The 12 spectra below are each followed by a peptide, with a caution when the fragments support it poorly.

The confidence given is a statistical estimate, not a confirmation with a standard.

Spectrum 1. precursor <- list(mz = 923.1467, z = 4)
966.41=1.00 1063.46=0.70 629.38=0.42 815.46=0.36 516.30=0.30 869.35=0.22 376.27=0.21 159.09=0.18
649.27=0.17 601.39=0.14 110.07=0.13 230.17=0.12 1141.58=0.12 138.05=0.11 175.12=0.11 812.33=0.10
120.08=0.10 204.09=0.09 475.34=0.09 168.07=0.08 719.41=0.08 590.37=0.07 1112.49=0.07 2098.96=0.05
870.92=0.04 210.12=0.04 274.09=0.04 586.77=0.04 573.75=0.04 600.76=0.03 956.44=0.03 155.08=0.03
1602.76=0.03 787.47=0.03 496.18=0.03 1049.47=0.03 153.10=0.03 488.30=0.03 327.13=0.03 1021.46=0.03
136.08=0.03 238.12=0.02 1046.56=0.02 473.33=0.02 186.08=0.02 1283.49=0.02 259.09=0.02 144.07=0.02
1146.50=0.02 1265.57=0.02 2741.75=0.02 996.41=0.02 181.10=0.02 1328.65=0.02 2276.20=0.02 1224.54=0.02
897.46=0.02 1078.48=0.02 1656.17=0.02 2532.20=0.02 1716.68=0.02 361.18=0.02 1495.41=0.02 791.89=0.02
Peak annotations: 175.12 y1, 361.18 y3, 181.10 y3^2, 649.27 y6, 812.33 y7, 869.35 y8, 966.41 y9, 1063.46 y10, 516.30 b3, 629.38 b4, 815.46 b5, 1141.58 b8, 1602.76 b13, 956.44 b16^2, 1049.47 b18^2, 1146.50 y11-H3PO4, 573.75 y11-H3PO4^2, 1283.49 y12-H2O, 1112.49 b20-H2O^2, 488.30 a3, 601.39 a4, 787.47 a5, 155.08 PG internal, 327.13 PND internal, 110.07 imm. H, 120.08 imm. F, 136.08 imm. Y, 159.09 imm. W, 230.17 tag ion
Leading candidate: (tmt)-TGQIWPNDGEGAFHGDADGSFGT(ph)PPGYGC(cam)AADR - very likely; alternatively (tmt)-TGQIWPNDGEGAFHGDADGS(ph)FGTPPGYGC(cam)AADR - long shot
Mods: a TMT 6/10/11-plex tag on the N-terminus, phosphorylation on T23 and carbamidomethylation on C29
Error: +1.6 ppm

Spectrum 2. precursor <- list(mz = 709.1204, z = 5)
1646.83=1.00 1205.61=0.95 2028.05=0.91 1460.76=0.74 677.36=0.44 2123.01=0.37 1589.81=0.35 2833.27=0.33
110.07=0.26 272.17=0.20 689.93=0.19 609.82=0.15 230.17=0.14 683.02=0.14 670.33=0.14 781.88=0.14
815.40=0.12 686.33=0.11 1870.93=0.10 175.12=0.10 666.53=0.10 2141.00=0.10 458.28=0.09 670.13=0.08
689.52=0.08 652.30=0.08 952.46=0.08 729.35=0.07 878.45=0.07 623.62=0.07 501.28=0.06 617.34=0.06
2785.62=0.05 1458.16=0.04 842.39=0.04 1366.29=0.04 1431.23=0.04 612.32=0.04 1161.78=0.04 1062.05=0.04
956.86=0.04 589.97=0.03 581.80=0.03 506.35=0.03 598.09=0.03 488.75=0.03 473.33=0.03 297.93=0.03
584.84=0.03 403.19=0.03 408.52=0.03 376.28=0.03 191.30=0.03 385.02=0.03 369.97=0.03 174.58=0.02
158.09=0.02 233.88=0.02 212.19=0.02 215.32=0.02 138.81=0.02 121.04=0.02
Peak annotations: 175.12 y1, 617.34 y6, 652.30 y11^2, 458.28 b2, 1460.76 b9, 1589.81 b10, 1646.83 b11, 1870.93 b13, 158.09 y1-NH3, 729.35 y7-NH3, 815.40 y8-H3PO4, 952.46 y9-H3PO4, 1205.61 y11-H3PO4, 1458.16 y24-H3PO4^2, 2141.00 b16-H3PO4, 689.52 parent-H3PO4^5, 110.07 imm. H, 230.17 tag ion
Leading candidate: (tmt)-IDASK(tmt)NEEDEGHSNSS(ph)PRHS(ph)EAATAQR - very likely
Mods: a TMT 6/10/11-plex tag on the N-terminus, a TMT 6/10/11-plex tag on K5, phosphorylation on S16 and phosphorylation on S20
Error: -0.5 ppm

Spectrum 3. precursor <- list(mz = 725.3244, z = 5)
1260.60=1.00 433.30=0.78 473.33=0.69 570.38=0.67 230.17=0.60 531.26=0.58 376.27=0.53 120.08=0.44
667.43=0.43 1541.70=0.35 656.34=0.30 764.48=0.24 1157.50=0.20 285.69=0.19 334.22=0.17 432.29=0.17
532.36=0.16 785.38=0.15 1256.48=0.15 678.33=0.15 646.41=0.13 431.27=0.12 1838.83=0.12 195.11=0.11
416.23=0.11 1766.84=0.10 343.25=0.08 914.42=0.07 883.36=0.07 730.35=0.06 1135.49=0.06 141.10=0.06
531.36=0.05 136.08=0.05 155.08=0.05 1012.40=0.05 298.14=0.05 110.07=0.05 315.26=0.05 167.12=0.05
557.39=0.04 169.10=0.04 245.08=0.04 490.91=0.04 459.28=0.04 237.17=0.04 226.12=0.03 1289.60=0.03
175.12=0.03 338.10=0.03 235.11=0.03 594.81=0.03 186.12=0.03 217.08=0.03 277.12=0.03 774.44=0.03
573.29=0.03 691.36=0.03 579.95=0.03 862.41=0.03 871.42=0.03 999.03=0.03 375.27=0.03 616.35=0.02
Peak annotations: 376.27 y1, 473.33 y2, 237.17 y2^2, 570.38 y3, 285.69 y3^2, 667.43 y4, 334.22 y4^2, 764.48 y5, 431.27 y6^2, 416.23 b2, 531.26 b3, 678.33 b4, 573.29 b8^2, 1260.60 b9, 1541.70 b12-H3PO4, 141.10 PA-CO internal, 155.08 GP internal, 167.12 PP-CO internal, 169.10 PA internal, 195.11 PP internal, 217.08 DE-CO internal, 226.12 GPA internal, 245.08 DE internal, 298.14 PAE internal, 120.08 imm. F, 230.17 tag ion
Leading candidate: (tmt)-ADDFPVRDDPS(ph)DVT(ph)DEDEGPAEPPPPPK(tmt) - very likely
Mods: a TMT 6/10/11-plex tag on the N-terminus, phosphorylation on S11, phosphorylation on T14 and a TMT 6/10/11-plex tag on K28
Error: +0.4 ppm

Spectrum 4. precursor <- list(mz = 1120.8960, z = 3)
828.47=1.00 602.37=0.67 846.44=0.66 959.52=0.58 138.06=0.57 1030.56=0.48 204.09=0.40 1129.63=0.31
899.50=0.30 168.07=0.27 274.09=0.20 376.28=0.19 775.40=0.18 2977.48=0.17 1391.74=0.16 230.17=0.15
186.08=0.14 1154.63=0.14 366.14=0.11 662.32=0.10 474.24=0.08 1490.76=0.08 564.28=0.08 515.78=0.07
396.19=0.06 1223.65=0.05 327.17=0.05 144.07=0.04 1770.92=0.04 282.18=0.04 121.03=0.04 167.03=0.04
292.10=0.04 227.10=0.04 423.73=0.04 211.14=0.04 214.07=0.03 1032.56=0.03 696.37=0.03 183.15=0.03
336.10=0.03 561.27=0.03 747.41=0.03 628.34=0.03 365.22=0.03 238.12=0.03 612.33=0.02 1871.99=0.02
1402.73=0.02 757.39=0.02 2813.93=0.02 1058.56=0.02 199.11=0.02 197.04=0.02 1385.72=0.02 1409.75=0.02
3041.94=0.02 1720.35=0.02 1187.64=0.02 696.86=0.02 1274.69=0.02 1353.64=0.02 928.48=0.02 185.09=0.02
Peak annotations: 376.28 y1, 602.37 y3, 828.47 y5, 899.50 y6, 1154.63 y9, 474.24 b2, 561.27 b3, 662.32 b4, 775.40 b5, 846.44 b6, 959.52 b7, 1030.56 b8, 1129.63 b9, 1402.73 b12, 1770.92 b16, 1871.99 b17, 1223.65 y10-H3PO4, 612.33 y10-H3PO4^2, 1391.74 y12-H3PO4, 696.37 y12-H3PO4^2, 757.39 b5-H2O, 747.41 a5, 183.15 PL-CO internal, 185.09 SP internal, 199.11 TP internal, 211.14 PL internal, 227.10 PE internal, 282.18 PLA internal, 327.17 PSAA internal, 336.10 PAS(ph) internal, 230.17 tag ion
Leading candidate: (tmt)-EDSTLALAVGSESPLATPAS(ph)PSAAPEPEK(tmt) - near certain
Mods: a TMT 6/10/11-plex tag on the N-terminus, phosphorylation on S20 and a TMT 6/10/11-plex tag on K29
Error: -3.8 ppm

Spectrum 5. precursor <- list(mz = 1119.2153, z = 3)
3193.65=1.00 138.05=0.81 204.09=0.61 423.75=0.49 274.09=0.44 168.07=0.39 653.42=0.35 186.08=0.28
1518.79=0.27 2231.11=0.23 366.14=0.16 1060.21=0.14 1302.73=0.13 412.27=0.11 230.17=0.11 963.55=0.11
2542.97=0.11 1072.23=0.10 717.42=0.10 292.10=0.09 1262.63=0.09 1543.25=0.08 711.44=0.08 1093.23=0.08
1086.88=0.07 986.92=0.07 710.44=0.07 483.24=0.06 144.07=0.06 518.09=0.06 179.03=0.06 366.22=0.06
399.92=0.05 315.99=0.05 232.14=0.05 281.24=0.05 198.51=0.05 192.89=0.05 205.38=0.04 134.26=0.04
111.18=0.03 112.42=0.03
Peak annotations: 232.14 y2, 423.75 y5^2, 1302.73 y9, 1518.79 y11, 2231.11 y18, 717.42 b4, 412.27 b2-CH4SO, 653.42 b4-CH4SO, 710.44 b5-CH4SO, 230.17 tag ion
Leading candidate: (tmt)-M(ox)VIQGPSS(ph)PQGEAMVTDVLEDQK(tmt)EGR - toss-up; alternatively (tmt)-M(ox)VIQGPS(ph)SPQGEAMVTDVLEDQK(tmt)EGR - long shot

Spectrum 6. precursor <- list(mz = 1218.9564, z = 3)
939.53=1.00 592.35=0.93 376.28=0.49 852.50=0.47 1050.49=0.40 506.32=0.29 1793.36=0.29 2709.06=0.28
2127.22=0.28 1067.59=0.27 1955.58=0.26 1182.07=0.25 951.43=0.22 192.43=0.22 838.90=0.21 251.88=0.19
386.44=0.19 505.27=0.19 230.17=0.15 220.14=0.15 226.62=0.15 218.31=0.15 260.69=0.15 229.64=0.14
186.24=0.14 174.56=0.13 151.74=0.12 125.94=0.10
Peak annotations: 376.28 y1, 592.35 y3, 852.50 y5, 939.53 y6, 1067.59 y7, 951.43 b6, 1050.49 b7, 230.17 tag ion
Leading candidate: (tmt)-SEEM(ox)QTVQQEQLLQETQALQQSFLSEK(tmt) - very likely
Mods: a TMT 6/10/11-plex tag on the N-terminus, oxidation on M4 and a TMT 6/10/11-plex tag on K27
Error: -0.7 ppm

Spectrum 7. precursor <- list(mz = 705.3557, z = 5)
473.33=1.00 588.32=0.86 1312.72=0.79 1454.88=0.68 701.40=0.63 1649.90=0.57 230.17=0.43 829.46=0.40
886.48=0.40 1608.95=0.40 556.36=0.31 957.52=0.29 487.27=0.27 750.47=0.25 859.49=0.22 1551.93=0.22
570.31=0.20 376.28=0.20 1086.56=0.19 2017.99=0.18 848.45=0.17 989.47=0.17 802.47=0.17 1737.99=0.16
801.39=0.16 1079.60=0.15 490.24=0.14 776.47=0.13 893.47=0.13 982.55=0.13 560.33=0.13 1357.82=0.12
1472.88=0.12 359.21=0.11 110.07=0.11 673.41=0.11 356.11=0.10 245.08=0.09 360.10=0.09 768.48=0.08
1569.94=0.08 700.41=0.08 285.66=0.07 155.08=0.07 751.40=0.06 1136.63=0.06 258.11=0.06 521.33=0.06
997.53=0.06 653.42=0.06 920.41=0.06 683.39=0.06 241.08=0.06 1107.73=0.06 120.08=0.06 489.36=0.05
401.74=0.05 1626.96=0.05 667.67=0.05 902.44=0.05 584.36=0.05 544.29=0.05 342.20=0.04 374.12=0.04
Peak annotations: 376.28 y1, 473.33 y2, 751.40 y4, 848.45 y5, 1649.90 y10, 359.21 b1, 487.27 b2, 588.32 b3, 701.40 b4, 829.46 b5, 886.48 b6, 957.52 b7, 1086.56 b8, 556.36 y3-H3PO4, 653.42 y4-H3PO4, 750.47 y5-H3PO4, 1107.73 y6-H3PO4, 1357.82 y8-H3PO4, 1454.88 y9-H3PO4, 1551.93 y10-H3PO4, 776.47 y10-H3PO4^2, 1608.95 y11-H3PO4, 1737.99 y12-H3PO4, 570.31 b3-H2O, 683.39 b4-H2O, 560.33 a3, 673.41 a4, 155.08 GP internal, 245.08 ED internal, 258.11 GAE internal, 356.11 EED-H2O internal, 360.10 DED internal, 374.12 EED internal, 521.33 YK(tmt) internal, 802.47 PPSYK(tmt) internal, 230.17 tag ion
Leading candidate: (tmt)-EQTLQGAEEDEDLEGPPSYK(tmt)PPT(ph)PK(tmt) - near certain
Mods: a TMT 6/10/11-plex tag on the N-terminus, a TMT 6/10/11-plex tag on K20, phosphorylation on T23 and a TMT 6/10/11-plex tag on K25
Error: -0.1 ppm

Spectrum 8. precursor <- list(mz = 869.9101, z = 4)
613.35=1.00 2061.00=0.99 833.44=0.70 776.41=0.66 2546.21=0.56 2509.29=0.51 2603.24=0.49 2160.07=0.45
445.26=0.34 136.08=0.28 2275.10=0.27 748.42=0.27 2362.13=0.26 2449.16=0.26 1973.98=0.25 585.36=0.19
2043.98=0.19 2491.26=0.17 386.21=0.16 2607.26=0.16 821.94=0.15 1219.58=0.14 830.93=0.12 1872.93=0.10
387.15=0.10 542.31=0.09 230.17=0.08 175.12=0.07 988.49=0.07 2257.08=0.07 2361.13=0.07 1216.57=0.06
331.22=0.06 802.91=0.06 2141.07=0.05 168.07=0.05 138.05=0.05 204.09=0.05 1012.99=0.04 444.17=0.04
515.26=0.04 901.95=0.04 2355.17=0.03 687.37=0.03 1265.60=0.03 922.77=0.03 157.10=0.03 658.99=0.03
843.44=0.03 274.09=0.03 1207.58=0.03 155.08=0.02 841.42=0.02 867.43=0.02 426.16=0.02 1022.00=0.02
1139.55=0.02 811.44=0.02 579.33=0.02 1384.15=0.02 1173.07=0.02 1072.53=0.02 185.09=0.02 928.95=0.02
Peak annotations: 175.12 y1, 386.21 y3, 515.26 y4, 579.33 y7^2, 687.37 y9^2, 331.22 b1, 445.26 b3, 542.31 b4, 613.35 b5, 776.41 b6, 833.44 b7, 1219.58 b11, 1872.93 y14-H3PO4, 1973.98 y15-H3PO4, 2061.00 y16-H3PO4, 2160.07 y17-H3PO4, 2275.10 y18-H3PO4, 2362.13 y19-H3PO4, 2449.16 y20-H3PO4, 2546.21 y21-H3PO4, 2603.24 y22-H3PO4, 585.36 a5, 748.42 a6, 155.08 GP internal, 157.10 PS-CO internal, 185.09 PS internal, 387.15 PSSD internal, 136.08 imm. Y, 230.17 tag ion
Leading candidate: (tmt)-TGGPAYGPSSDVSTAS(ph)ETESEK(tmt)REEPNR - toss-up; alternatively (tmt)-TGGPAYGPSSDVST(ph)ASETESEK(tmt)REEPNR - long shot; alternatively (tmt)-TGGPAYGPSSDVSTASET(ph)ESEK(tmt)REEPNR - long shot; alternatively (tmt)-TGGPAYGPSSDVS(ph)TASETESEK(tmt)REEPNR - long shot

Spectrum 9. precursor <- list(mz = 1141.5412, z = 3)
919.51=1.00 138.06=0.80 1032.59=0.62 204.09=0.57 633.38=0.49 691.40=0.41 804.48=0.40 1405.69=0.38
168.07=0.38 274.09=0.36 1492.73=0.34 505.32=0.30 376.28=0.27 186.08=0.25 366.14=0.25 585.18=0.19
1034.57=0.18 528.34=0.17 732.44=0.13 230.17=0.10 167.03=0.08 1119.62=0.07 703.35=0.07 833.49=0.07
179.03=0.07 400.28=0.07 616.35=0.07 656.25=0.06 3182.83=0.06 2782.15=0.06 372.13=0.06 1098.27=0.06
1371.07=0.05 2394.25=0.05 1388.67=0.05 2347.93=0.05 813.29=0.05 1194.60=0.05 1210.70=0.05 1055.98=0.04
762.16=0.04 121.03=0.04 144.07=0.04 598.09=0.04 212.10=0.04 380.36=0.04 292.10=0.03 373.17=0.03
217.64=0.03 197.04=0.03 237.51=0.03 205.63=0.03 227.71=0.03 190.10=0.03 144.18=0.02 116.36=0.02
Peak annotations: 376.28 y1, 505.32 y2, 633.38 y3, 732.44 y4, 833.49 y5, 1034.57 y7, 1194.60 y8, 1405.69 y10, 703.35 y10^2, 1492.73 y11, 400.28 b2, 528.34 b3, 691.40 b4, 804.48 b5, 919.51 b6, 1032.59 b7, 1119.62 b8, 616.35 y3-NH3, 1388.67 y10-NH3, 212.10 PN internal, 372.13 PNC(cam) internal, 230.17 tag ion
Leading candidate: (tmt)-GIQYIDLSS(ph)DSEDVVSPNC(cam)SNTVQEK(tmt) - toss-up; alternatively (tmt)-GIQYIDLSSDS(ph)EDVVSPNC(cam)SNTVQEK(tmt) - toss-up

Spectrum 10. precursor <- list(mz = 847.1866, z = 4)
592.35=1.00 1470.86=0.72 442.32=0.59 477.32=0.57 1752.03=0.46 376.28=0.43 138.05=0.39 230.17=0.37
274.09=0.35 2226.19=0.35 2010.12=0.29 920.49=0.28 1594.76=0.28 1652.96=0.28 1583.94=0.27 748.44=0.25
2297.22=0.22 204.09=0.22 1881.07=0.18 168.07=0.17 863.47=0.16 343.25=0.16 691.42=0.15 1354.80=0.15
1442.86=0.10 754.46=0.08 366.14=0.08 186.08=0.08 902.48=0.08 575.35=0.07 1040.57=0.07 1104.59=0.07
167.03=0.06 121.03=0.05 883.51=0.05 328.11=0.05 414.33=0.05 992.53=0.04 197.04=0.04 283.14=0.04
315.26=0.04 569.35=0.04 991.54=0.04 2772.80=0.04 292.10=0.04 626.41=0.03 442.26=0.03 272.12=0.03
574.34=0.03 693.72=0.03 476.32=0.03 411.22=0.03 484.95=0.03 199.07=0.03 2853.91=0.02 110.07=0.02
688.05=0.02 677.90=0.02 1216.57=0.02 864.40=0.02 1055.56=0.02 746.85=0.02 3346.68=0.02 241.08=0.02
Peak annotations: 376.28 y1, 477.32 y2, 592.35 y3, 691.42 y4, 748.44 y5, 863.47 y6, 920.49 y7, 343.25 b1, 442.32 b2, 626.41 b4, 754.46 b5, 883.51 b6, 1470.86 b9, 1583.94 b10, 574.34 y3-H2O, 902.48 y7-H2O, 1652.96 b11-H3PO4, 1752.03 b12-H3PO4, 1881.07 b13-H3PO4, 2010.12 b14-H3PO4, 2226.19 b16-H3PO4, 2297.22 b17-H3PO4, 315.26 a1, 414.33 a2, 1442.86 a9, 272.12 EAA internal, 230.17 tag ion
Leading candidate: (tmt)-LVPSQEETK(tmt)LS(ph)VEESEAAGDGVDTK(tmt) - very likely; alternatively (tmt)-LVPSQEETK(tmt)LSVEES(ph)EAAGDGVDTK(tmt) - long shot
Mods: a TMT 6/10/11-plex tag on the N-terminus, a TMT 6/10/11-plex tag on K9, phosphorylation on S11 and a TMT 6/10/11-plex tag on K25
Error: +0.4 ppm

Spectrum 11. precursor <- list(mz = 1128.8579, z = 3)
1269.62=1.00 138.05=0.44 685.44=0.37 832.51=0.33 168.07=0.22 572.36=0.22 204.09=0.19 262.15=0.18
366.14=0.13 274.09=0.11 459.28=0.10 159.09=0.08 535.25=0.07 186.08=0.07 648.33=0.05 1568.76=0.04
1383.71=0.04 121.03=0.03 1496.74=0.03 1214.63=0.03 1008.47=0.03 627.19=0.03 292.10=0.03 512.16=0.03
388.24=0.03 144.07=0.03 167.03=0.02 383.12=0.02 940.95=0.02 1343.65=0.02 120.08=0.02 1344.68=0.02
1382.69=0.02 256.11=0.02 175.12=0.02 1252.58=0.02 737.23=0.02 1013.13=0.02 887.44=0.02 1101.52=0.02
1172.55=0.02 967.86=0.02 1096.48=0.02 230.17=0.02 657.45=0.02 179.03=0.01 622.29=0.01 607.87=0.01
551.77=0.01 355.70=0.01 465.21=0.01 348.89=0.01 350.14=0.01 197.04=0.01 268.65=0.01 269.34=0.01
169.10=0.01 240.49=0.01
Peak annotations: 175.12 y1, 262.15 y2, 535.25 y5, 648.33 y6, 1101.52 y10, 1172.55 y11, 1269.62 y12, 1382.69 y13, 1496.74 y14, 388.24 b2, 459.28 b3, 572.36 b4, 685.44 b5, 832.51 b6, 1252.58 y12-NH3, 657.45 a5, 169.10 PA internal, 622.29 PASQTH internal, 120.08 imm. F, 159.09 imm. W, 230.17 tag ion
Leading candidate: (tmt)-ASALLFSS(ph)DEEDQWNIPASQTHLASDSR - toss-up; alternatively (tmt)-ASALLFS(ph)SDEEDQWNIPASQTHLASDSR - long shot

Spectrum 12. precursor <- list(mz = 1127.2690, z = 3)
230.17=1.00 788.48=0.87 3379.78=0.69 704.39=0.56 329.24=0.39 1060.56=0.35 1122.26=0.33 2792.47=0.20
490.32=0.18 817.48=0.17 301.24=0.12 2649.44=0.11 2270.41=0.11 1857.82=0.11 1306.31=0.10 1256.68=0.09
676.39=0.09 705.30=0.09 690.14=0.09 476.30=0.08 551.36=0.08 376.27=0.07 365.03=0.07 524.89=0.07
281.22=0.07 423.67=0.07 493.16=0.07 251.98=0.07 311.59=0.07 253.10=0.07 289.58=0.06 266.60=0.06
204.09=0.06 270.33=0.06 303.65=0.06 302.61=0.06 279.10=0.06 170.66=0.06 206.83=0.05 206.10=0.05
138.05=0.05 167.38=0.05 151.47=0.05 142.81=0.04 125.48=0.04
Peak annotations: 376.27 y1, 490.32 y2, 788.48 y5, 329.24 b1, 476.30 b2, 704.39 b4, 817.48 b5, 1060.56 b8, 301.24 a1, 676.39 a4, 3379.78 parent, 230.17 tag ion
Leading candidate: (tmt)-VFNNIGADLLTGSESENK(tmt)EDGLQNK(tmt) - very likely
Mods: a TMT 6/10/11-plex tag on the N-terminus, a TMT 6/10/11-plex tag on K18 and a TMT 6/10/11-plex tag on K25
Error: -0.7 ppm

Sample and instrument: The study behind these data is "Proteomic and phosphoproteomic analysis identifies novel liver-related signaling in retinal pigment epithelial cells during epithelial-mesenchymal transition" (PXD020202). Taxonomy: Homo sapiens. The study examines early signaling and protein abundance changes during epithelial-mesenchymal transition of human induced pluripotent stem cell-derived retinal pigment epithelium monolayers. EMT was induced by enzymatic dissociation or by co-treatment with TGF-beta and TNF-alpha, and the proteome and phosphoproteome were measured at 1 hour and 12 hours. Ten samples were multiplexed with TMT 10-plex. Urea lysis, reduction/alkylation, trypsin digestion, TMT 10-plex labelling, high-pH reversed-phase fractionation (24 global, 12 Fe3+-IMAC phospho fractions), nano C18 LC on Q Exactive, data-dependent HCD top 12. The peptides come from proteins digested with trypsin. Instrument = Q Exactive. Charge deconvolution was applied to those fragments whose charge was readable.